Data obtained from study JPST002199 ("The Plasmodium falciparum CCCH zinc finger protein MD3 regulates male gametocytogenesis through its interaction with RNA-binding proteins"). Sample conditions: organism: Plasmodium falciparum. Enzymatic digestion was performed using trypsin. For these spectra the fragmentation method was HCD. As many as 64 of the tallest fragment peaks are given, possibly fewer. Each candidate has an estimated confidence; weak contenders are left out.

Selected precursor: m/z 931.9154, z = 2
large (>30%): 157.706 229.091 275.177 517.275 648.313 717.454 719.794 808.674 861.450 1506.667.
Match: NNQSGMNQQNVMNQQK, 90%
Mods: none
Monoisotopic mass: 1861.8159 Da
Precursor error: +0.2 ppm
Share of listed intensity explained: 57%
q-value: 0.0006
Observed mass: 1861.816 Da
Order taken from the database: S4-V11, N13-Q14, Q15-K16
Annotation: b2+ (229.091); y2+ (275.177); y4+ (517.275); y5+ (648.313); y13+ (1506.667)